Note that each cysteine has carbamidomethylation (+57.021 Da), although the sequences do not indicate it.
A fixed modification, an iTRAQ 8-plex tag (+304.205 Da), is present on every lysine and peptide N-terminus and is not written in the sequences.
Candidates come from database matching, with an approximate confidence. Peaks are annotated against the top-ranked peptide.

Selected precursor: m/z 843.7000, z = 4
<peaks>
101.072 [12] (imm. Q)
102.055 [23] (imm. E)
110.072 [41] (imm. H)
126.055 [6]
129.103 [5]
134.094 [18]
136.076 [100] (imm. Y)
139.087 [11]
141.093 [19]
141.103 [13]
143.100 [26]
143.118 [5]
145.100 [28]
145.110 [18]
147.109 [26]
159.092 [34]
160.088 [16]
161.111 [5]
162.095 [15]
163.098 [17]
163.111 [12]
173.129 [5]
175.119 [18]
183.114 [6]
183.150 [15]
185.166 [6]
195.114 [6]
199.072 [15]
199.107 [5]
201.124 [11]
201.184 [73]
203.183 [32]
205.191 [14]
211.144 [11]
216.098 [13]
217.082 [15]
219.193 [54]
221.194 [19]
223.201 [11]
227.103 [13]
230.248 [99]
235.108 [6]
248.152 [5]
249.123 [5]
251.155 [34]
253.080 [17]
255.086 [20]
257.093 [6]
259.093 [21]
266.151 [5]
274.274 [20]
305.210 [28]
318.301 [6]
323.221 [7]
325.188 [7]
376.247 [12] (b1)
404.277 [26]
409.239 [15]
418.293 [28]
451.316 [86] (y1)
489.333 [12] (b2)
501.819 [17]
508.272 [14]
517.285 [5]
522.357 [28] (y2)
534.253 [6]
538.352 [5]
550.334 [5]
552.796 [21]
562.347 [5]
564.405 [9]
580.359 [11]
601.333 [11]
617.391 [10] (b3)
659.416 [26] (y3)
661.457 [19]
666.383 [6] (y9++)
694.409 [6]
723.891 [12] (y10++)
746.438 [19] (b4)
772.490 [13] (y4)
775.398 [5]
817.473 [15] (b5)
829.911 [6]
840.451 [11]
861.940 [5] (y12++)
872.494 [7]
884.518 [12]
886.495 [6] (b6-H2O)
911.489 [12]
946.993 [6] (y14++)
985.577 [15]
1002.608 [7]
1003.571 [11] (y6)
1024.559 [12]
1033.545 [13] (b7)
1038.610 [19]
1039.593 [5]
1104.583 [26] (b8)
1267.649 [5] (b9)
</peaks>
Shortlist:
1) ALQEASEAYLVGLFEDTNLCAIHAK (99%)
Modified residues: only the fixed ones
Formula: C136[13C]14H239N37[15N]2O46S
Precursor error: +0.5 ppm
Explained intensity: 29%

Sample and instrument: The sample material stems from Homo sapiens. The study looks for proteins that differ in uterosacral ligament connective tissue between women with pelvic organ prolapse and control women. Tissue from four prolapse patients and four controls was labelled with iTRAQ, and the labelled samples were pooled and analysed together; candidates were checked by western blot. Experimental condition: material: uterosacral ligament connective tissue. Protease: trypsin. Instrument of acquisition: Q Exactive.